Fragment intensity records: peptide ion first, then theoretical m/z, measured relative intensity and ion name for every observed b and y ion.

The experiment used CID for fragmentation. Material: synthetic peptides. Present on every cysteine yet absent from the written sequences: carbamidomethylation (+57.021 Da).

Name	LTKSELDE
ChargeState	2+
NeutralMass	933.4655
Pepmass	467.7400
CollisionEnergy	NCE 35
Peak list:
148.060 / 17 [y1], 215.139 / 28 [b2], 263.087 / 43 [y2], 376.171 / 31 [y3], 394.213 / 33 [b7 2+], 411.198 / 19 [y7 2+], 505.214 / 8 [y4], 559.309 / 15 [b5],
592.246 / 12 [y5], 672.393 / 52 [b6], 720.341 / 100 [y6], 787.420 / 71 [b7], 821.389 / 34 [y7]

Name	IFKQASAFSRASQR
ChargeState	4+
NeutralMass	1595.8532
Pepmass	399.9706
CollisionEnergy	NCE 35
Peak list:
152.092 / 1 [y2 2+], 175.119 / 1 [y1], 195.131 / 1 [b3 2+], 231.127 / 1 [y4 2+], 235.465 / 1 [y6 3+], 259.160 / 1 [b4 2+], 261.160 / 3 [b2], 284.488 / 2 [y7 3+],
294.679 / 1 [b5 2+], 303.178 / 1 [y2], 308.167 / 1 [y8 3+], 309.178 / 1 [y5 2+], 337.177 / 1 [y9 3+], 338.195 / 2 [b6 2+], 352.694 / 4 [y6 2+], 373.713 / 1 [b7 2+],
379.545 / 1 [b10 3+], 389.255 / 1 [b3], 426.228 / 13 [y7 2+], 432.235 / 1 [b12 3+], 446.241 / 48 [y12 3+], 461.247 / 1 [y4], 461.746 / 16 [y8 2+], 490.764 / 1 [b9 2+],
495.264 / 100 [y13 3+], 505.262 / 11 [y9 2+], 517.313 / 1 [b4], 540.781 / 3 [y10 2+], 588.350 / 1 [b5], 604.333 / 1 [b11 2+], 604.810 / 14 [y11 2+], 617.348 / 1 [y5],
647.849 / 1 [b12 2+], 668.858 / 1 [y12 2+], 675.382 / 1 [b6], 704.380 / 1 [y6], 746.420 / 1 [b7]

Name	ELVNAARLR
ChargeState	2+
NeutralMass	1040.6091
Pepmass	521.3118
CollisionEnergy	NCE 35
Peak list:
175.119 / 25 [y1], 243.134 / 25 [b2], 258.174 / 1 [y4 2+], 288.203 / 14 [y2], 293.693 / 7 [y5 2+], 342.202 / 13 [b3], 350.714 / 14 [y6 2+], 400.248 / 32 [y7 2+],
434.256 / 1 [b8 2+], 444.304 / 4 [y3], 456.791 / 100 [y8 2+], 515.341 / 6 [y4], 527.282 / 3 [b5], 586.378 / 10 [y5], 598.320 / 1 [b6], 700.421 / 21 [y6],
754.421 / 20 [b7], 799.490 / 10 [y7], 867.505 / 27 [b8], 912.574 / 1 [y8]

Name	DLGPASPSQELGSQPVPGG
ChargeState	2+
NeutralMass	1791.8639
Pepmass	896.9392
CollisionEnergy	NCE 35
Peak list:
286.140 / 1 [b3], 329.182 / 1 [y4], 383.193 / 1 [b4], 426.235 / 15 [y5], 454.230 / 8 [b5], 541.262 / 14 [b6], 554.293 / 10 [y6], 638.314 / 2 [b7],
641.325 / 6 [y7], 698.347 / 15 [y8], 725.346 / 25 [b8], 811.431 / 14 [y9], 853.405 / 10 [b9], 940.473 / 6 [y10], 982.448 / 8 [b10], 1068.532 / 3 [y11],
1095.532 / 18 [b11], 1152.553 / 7 [b12], 1155.564 / 2 [y12], 1239.585 / 11 [b13], 1252.617 / 17 [y13], 1339.649 / 15 [y14], 1367.644 / 34 [b14], 1410.686 / 1 [y15],
1464.697 / 1 [b15], 1507.739 / 1 [y16], 1563.765 / 100 [b16], 1564.760 / 57 [y17]

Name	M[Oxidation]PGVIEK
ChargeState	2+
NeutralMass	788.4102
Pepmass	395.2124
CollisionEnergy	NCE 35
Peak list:
147.113 / 26 [y1], 245.095 / 34 [b2], 273.168 / 5 [y5 2+], 276.155 / 54 [y2], 302.117 / 6 [b3], 321.695 / 9 [y6 2+], 389.239 / 44 [y3], 401.185 / 6 [b4],
488.308 / 15 [y4], 514.269 / 14 [b5], 545.329 / 100 [y5], 642.382 / 55 [y6], 643.312 / 39 [b6]

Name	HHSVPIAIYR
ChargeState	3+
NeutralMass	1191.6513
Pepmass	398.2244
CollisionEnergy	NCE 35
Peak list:
138.066 / 1 [b2 2+], 175.119 / 1 [y1], 181.582 / 1 [b3 2+], 226.137 / 2 [y3 2+], 231.116 / 3 [b4 2+], 261.655 / 4 [y4 2+], 275.125 / 2 [b2], 279.643 / 9 [b5 2+],
318.197 / 1 [y5 2+], 336.185 / 14 [b6 2+], 338.182 / 5 [y2], 362.157 / 1 [b3], 366.724 / 100 [y6 2+], 371.703 / 15 [b7 2+], 416.258 / 1 [y7 2+], 428.245 / 3 [b8 2+],
451.266 / 8 [y3], 459.774 / 1 [y8 2+], 461.226 / 32 [b4], 509.777 / 1 [b9 2+], 522.303 / 20 [y4], 528.303 / 1 [y9 2+], 558.278 / 5 [b5], 635.388 / 2 [y5],
671.362 / 3 [b6], 732.440 / 3 [y6], 742.399 / 1 [b7], 855.484 / 1 [b8], 918.541 / 1 [y8]

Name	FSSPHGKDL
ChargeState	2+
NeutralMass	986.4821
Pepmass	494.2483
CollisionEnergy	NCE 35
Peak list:
235.108 / 27 [b2], 247.129 / 15 [y2], 285.156 / 50 [y5 2+], 307.140 / 1 [b6 2+], 322.140 / 3 [b3], 333.682 / 32 [y6 2+], 371.188 / 6 [b7 2+], 375.224 / 6 [y3],
377.198 / 49 [y7 2+], 419.193 / 25 [b4], 420.714 / 38 [y8 2+], 428.701 / 88 [b8 2+], 432.245 / 47 [y4], 556.251 / 28 [b5], 569.304 / 31 [y5], 613.273 / 4 [b6],
666.357 / 100 [y6], 741.368 / 27 [b7], 753.389 / 56 [y7], 840.421 / 16 [y8], 856.395 / 9 [b8]

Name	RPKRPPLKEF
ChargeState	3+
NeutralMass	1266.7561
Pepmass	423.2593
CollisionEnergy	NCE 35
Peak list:
166.086 / 25 [y1], 191.632 / 1 [b3 2+], 212.116 / 1 [y3 2+], 254.161 / 2 [b2], 268.658 / 1 [y4 2+], 269.682 / 17 [b4 2+], 295.129 / 2 [y2], 317.184 / 1 [y5 2+],
365.710 / 10 [y6 2+], 366.735 / 7 [b6 2+], 382.256 / 2 [b3], 423.224 / 1 [y3], 423.277 / 1 [b7 2+], 487.325 / 82 [b8 2+], 507.808 / 1 [y8 2+], 536.308 / 1 [y4],
538.357 / 20 [b4], 551.846 / 100 [b9 2+], 556.335 / 14 [y9 2+], 633.361 / 1 [y5], 635.410 / 1 [b5], 730.413 / 10 [y6], 732.463 / 1 [b6], 845.547 / 1 [b7],
886.515 / 1 [y7], 1014.609 / 1 [y8], 1111.662 / 1 [y9]

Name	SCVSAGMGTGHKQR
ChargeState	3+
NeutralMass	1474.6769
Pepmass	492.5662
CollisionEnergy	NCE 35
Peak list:
152.092 / 1 [y2 2+], 175.119 / 1 [y1], 216.140 / 1 [y3 2+], 248.070 / 13 [b2], 303.178 / 2 [y2], 313.180 / 1 [y5 2+], 347.138 / 6 [b3], 392.215 / 3 [y7 2+],
431.272 / 3 [y3], 434.170 / 3 [b4], 486.246 / 20 [y9 2+], 505.208 / 1 [b5], 521.764 / 9 [y10 2+], 523.213 / 2 [b11 2+], 562.229 / 1 [b6], 565.280 / 64 [y11 2+],
568.331 / 2 [y4], 587.261 / 1 [b12 2+], 614.814 / 100 [y12 2+], 625.353 / 3 [y5], 651.290 / 2 [b13 2+], 693.269 / 1 [b7], 726.401 / 1 [y6], 783.422 / 1 [y7],
914.463 / 1 [y8], 1042.521 / 1 [y10], 1173.514 / 1 [b12]